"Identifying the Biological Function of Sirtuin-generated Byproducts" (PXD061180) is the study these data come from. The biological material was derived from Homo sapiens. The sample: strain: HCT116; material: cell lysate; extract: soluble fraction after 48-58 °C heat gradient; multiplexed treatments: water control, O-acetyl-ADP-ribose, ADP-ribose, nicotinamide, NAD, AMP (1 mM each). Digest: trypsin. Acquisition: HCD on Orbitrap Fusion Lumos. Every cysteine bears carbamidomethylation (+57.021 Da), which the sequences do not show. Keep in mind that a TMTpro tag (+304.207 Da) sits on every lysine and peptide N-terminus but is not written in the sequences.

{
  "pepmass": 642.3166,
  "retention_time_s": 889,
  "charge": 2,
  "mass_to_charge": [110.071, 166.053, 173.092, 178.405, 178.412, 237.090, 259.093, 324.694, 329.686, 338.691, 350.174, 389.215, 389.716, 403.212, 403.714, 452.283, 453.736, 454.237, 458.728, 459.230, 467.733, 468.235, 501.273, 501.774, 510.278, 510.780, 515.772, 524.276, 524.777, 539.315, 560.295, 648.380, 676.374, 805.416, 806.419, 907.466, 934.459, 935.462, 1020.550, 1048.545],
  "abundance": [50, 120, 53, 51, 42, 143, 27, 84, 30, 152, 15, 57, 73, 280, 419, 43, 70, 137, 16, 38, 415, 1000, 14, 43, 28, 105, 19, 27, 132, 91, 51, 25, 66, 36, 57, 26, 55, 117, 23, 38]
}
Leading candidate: FSHEEIAM[Oxidation] (prob. 99%)
Mods: oxidation on M8 | Chemical formula: C50[13C]7H87N11[15N]2O18S | Precursor mass error: -0.1 ppm | Explained intensity: 34% | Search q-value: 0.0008 | Species: Homo sapiens | Observed mass: 1282.619 Da | Cleavage: one end was not made by the enzyme | Residues whose order the peaks leave open: none
Fragment assignments: b5(2+) 467.73, b4(2+) 403.21, y2 237.09, y1 166.05, b2 539.32, b3 676.37, b5 934.46, y2-CH4SO 173.09, H immonium 110.07, b1 452.28, b4 805.42, b6(2+) 524.28, a3 648.38, b5-H2O(2+) 458.73, y3 350.17